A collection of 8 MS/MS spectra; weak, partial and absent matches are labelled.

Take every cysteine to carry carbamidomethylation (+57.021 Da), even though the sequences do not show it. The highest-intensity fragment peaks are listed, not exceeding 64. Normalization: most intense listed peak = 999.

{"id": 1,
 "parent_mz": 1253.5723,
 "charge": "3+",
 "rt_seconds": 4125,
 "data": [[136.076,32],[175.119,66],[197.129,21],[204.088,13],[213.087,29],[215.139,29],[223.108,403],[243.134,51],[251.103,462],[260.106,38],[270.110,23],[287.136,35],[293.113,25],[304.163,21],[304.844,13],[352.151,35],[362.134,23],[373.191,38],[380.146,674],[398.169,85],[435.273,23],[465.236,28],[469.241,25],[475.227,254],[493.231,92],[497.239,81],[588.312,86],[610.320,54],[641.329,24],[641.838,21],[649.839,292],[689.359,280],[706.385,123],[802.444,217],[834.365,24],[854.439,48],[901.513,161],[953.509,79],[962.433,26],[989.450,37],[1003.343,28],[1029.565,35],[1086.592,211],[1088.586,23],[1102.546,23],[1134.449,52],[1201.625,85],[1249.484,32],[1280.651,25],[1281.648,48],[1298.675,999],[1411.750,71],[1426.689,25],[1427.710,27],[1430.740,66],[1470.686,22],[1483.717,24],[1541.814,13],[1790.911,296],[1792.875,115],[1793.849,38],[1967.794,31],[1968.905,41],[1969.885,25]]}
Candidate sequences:
1) ALDSEQEMAM(+15.99)AASSSSVEKSYELPDGQVITIGNER: 45%
2) ALDSEQEM(+15.99)AMAASSSSVEKSYELPDGQVITIGNER: 45%
Interpreted peaks, taking the likeliest candidate: y1 at 175.12, y2 at 304.16, y4 at 475.23, y5 at 588.31, y6 at 689.36, y7 at 802.44, y8 at 901.51, y9 at 1029.57, y10 at 1086.59, y11 at 1201.63, y12 at 1298.68, y12^2 at 649.84, y13 at 1411.75, y13^2 at 706.39, y16 at 1790.91, y2-NH3 at 287.14, y12-H2O at 1280.65, y12-NH3 at 1281.65, y12-NH3^2 at 641.33, IT-H2O internal at 197.13, PD internal at 213.09, IT internal at 215.14, SY-CO internal at 223.11, EL internal at 243.13, SY internal at 251.10, PDG internal at 270.11, YE internal at 293.11, SYE-H2O internal at 362.13, SYE internal at 380.15, PDGQ internal at 398.17, SYEL internal at 493.23, PDGQV internal at 497.24, PDGQVI internal at 610.32, imm(Y) at 136.08

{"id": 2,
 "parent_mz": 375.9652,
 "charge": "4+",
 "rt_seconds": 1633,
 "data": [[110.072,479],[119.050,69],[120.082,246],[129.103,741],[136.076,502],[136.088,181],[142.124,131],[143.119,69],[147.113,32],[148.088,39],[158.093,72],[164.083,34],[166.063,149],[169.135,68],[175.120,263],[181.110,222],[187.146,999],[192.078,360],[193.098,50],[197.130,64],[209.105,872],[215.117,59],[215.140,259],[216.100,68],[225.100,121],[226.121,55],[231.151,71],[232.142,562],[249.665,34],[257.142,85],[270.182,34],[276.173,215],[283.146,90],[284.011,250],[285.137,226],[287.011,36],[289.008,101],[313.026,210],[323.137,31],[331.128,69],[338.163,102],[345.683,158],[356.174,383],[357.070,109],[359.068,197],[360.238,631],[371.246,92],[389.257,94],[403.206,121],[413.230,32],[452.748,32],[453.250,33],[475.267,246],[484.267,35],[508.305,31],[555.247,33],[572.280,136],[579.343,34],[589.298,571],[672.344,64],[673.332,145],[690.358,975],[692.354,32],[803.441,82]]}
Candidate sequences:
1) (+42.01)-KANKITITNDKGR: 90%
Calculated mass: 1499.8420 Da
Mass error: -6.8 ppm
Matched intensity: 29%
Order not shown by the fragments: K1-I5, T8-N9
Interpreted peaks: y1 at 175.12, y2 at 232.14, y3 at 360.24, y4 at 475.27, y6 at 690.36, y6^2 at 345.68, y7 at 803.44, y8^2 at 452.75, y1-NH3 at 158.09, y2-NH3 at 215.12, y5-NH3 at 572.28, y6-H2O at 672.34, y6-NH3 at 673.33, a1 at 143.12, TND internal at 331.13, y8^2+i at 453.25

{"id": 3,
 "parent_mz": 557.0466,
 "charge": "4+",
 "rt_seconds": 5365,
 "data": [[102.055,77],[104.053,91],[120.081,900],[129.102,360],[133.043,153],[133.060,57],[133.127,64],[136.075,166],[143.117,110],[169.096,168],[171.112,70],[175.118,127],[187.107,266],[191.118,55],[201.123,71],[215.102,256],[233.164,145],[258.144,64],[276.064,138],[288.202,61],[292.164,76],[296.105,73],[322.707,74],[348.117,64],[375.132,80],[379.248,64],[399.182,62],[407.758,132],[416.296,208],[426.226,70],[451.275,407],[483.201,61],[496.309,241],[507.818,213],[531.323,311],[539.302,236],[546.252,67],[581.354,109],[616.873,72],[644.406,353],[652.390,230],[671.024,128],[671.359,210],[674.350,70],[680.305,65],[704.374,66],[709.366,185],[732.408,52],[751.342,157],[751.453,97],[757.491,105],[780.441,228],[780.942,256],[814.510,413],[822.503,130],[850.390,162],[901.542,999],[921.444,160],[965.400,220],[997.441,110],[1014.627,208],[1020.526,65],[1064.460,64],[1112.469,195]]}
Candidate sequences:
1) VDCYKPTEAFISGLLDKIR: 99%
Calculated mass: 2224.1562 Da
Mass error: +0.5 ppm
Matched intensity: 68%
Order not shown by the fragments: Y4-K5, P6-E8
Interpreted peaks: y1 at 175.12, y2 at 288.20, y3 at 416.30, y4 at 531.32, y5 at 644.41, y5^2 at 322.71, y6 at 757.49, y6^2 at 379.25, y7 at 814.51, y7^2 at 407.76, y8 at 901.54, y8^2 at 451.28, y9 at 1014.63, y9^2 at 507.82, y10^2 at 581.35, y11^2 at 616.87, y14^2 at 780.44, y17^3 at 671.02, y18^3 at 709.37, b2 at 215.10, b3 at 375.13, b9 at 1064.46, a2 at 187.11, GL-CO internal at 143.12, GL internal at 171.11, IS internal at 201.12, ISG internal at 258.14, DC internal at 276.06, YK internal at 292.16, PTEAF internal at 546.25, imm(E) at 102.06, imm(F) at 120.08, imm(C(cam)) at 133.04, imm(Y) at 136.08, y17^3+i at 671.36, y14^2+i at 780.94

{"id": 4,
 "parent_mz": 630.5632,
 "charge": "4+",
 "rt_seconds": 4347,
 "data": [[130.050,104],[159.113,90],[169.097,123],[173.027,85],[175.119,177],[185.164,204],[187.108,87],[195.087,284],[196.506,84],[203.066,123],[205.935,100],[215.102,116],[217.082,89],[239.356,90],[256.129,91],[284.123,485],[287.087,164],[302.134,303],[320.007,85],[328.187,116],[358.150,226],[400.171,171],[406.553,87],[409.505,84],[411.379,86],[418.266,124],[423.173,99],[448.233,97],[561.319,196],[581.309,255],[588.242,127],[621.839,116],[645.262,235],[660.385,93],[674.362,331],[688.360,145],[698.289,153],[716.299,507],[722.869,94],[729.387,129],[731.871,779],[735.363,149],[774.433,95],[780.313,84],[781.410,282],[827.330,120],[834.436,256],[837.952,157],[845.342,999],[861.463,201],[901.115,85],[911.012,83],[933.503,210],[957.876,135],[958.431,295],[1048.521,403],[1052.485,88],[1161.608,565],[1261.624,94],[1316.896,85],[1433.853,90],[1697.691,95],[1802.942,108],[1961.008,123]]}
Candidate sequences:
1) GHYTEGAELVDSVLDVVRKESES: 99%
Calculated mass: 2518.2187 Da
Mass error: +2.0 ppm
Matched intensity: 68%
Order not shown by the fragments: G1-H2, T4-E5, S12-V13, R18-S23
Interpreted peaks: y6 at 735.36, y7 at 834.44, y8 at 933.50, y9 at 1048.52, y10 at 1161.61, y10^2 at 581.31, y12^2 at 674.36, y13^2 at 731.87, y14^2 at 781.41, y15^2 at 837.95, b2 at 195.09, b3 at 358.15, b5 at 588.24, b6 at 645.26, b7 at 716.30, b8 at 845.34, b8^2 at 423.17, b9 at 958.43, y2-H2O at 217.08, y11-H2O^2 at 621.84, y13-H2O^2 at 722.87, b7-H2O at 698.29, b8-H2O at 827.33, SV-CO internal at 159.11, SV-H2O internal at 169.10, SV internal at 187.11, DS internal at 203.07, VD internal at 215.10, VDS-H2O internal at 284.12, VDS internal at 302.13, LVD internal at 328.19

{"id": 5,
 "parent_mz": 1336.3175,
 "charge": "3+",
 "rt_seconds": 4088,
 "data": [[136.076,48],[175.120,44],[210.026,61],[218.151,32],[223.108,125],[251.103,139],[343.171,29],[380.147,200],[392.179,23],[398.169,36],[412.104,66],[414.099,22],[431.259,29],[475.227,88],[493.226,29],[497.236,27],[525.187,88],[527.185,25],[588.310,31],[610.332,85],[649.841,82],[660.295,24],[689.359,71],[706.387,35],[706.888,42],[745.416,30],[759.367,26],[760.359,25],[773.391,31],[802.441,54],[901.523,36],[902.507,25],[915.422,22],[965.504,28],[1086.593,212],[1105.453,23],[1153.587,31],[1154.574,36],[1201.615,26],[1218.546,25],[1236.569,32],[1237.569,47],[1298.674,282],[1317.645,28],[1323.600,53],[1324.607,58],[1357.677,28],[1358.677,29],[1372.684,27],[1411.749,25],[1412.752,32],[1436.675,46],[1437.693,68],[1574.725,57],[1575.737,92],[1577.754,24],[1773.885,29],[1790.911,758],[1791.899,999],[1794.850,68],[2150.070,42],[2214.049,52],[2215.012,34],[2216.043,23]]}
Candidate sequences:
1) (+42.01)-VALDFEQEMVRAAASSSPERSYELPDGQVITIGNER: 90%
Calculated mass: 4005.9378 Da
Mass error: -1.8 ppm
Matched intensity: 43%
Order not shown by the fragments: V1-F5, E6-R20, S21-E23, G27-Q28, T31-I32, G33-E35
Interpreted peaks: y1 at 175.12, y4 at 475.23, y6 at 689.36, y7 at 802.44, y8 at 901.52, y10 at 1086.59, y11 at 1201.62, y12 at 1298.67, y12^2 at 649.84, y13 at 1411.75, y13^2 at 706.39, y16 at 1790.91, b5 at 588.31, y16-NH3 at 1773.89, y17-NH3^2 at 965.50, SYE internal at 380.15, PDGQ internal at 398.17, PDGQV internal at 497.24, imm(Y) at 136.08, y13^2+i at 706.89, y13+i at 1412.75

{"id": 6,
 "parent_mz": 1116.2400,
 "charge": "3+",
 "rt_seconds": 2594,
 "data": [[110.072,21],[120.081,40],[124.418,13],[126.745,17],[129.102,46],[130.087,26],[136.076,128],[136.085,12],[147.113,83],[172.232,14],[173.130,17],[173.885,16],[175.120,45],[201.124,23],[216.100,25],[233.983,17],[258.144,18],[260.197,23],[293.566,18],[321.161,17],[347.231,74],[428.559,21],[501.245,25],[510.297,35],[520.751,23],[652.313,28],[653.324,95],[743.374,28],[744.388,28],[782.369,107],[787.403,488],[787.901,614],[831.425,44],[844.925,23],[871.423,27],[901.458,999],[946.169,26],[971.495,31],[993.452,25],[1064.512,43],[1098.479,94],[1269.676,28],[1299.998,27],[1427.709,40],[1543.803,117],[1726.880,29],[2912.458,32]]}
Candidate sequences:
1) (+43.01)-KFAEEDKKLKERIDTRNELESYAYSLK: 90%
Calculated mass: 3345.7205 Da
Mass error: -6.7 ppm
Matched intensity: 73%
Order not shown by the fragments: K1-R12, T15-E20, Y22-A23
Interpreted peaks: y1 at 147.11, y2 at 260.20, y3 at 347.23, y4 at 510.30, y6 at 744.39, y7 at 831.43, y13^2 at 787.40, y14^2 at 844.93, y15^2 at 901.46, y1-H2O at 129.10, y1-NH3 at 130.09, b4-H2O at 501.25, SL-CO internal at 173.13, SL internal at 201.12, KE internal at 258.14, imm(F) at 120.08, imm(Y) at 136.08, y13^2+i at 787.90

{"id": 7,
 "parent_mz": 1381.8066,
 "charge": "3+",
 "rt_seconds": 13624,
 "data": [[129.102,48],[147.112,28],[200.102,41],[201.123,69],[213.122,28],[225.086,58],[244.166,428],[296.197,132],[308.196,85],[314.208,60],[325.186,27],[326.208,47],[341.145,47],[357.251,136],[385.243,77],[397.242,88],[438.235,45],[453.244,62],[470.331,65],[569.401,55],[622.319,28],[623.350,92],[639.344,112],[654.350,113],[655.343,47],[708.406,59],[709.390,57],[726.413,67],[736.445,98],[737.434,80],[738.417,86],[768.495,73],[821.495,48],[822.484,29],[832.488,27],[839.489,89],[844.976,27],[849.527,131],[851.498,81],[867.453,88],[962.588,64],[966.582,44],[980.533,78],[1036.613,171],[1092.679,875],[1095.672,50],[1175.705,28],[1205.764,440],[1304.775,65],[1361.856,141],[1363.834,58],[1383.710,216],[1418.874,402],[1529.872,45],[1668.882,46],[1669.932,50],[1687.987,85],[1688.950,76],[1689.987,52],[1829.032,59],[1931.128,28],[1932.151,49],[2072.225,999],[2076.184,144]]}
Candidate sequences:
1) (+42.01)-RHLQLAIRNDEELNKLLGGVTIAQGGVLPNIQAVLLPK: 90%
Calculated mass: 4142.3692 Da
Mass error: +6.9 ppm
Matched intensity: 44%
Order not shown by the fragments: R1-Q24, G26-V27, P29-I31, Q32-A33
Interpreted peaks: y1 at 147.11, y2 at 244.17, y3 at 357.25, y4 at 470.33, y5 at 569.40, y7 at 768.50, y10 at 1092.68, y11 at 1205.76, y13 at 1361.86, y14 at 1418.87, y1-H2O at 129.10, b34-NH3^2 at 1829.03, VTI-H2O internal at 296.20, VTI internal at 314.21, LPN internal at 325.19, VTIA internal at 385.24, PNIQ internal at 453.24, PNIQAV internal at 623.35

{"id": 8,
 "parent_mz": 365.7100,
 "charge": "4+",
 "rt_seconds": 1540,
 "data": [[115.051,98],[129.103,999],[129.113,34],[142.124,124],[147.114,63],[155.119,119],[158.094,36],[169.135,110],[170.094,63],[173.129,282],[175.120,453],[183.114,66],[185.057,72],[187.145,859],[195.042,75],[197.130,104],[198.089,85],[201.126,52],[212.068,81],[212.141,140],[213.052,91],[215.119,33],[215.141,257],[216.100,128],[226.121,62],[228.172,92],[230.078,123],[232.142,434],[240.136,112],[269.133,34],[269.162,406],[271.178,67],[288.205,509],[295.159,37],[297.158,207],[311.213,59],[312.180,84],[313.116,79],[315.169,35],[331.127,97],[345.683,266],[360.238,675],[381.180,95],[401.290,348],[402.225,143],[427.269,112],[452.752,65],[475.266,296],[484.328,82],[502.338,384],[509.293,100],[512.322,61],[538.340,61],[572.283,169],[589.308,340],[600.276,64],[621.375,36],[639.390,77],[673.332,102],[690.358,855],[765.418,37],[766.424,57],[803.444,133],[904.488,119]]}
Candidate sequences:
1) KAN(+0.98)KITITNDKGR: 90%
Calculated mass: 1458.8154 Da
Mass error: -3.1 ppm
Matched intensity: 56%
Order not shown by the fragments: K1-N3
Interpreted peaks: y1 at 175.12, y2 at 232.14, y3 at 360.24, y4 at 475.27, y5 at 589.31, y5^2 at 295.16, y6 at 690.36, y6^2 at 345.68, y7 at 803.44, y7^2 at 402.23, y8 at 904.49, y8^2 at 452.75, y9^2 at 509.29, b3 at 315.17, y1-NH3 at 158.09, y2-NH3 at 215.12, y5-NH3 at 572.28, y6-NH3 at 673.33, b2-NH3 at 183.11, b3-H2O at 297.16, b5-H2O at 538.34, b6-H2O at 639.39, IT-CO internal at 187.15, IT-H2O internal at 197.13, TN-H2O internal at 198.09, IT internal at 215.14, TN internal at 216.10, ND internal at 230.08, TND-H2O internal at 313.12, TND internal at 331.13, imm(R) at 129.11

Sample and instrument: The sample under study is from Homo sapiens. Precursor fragmentation: HCD.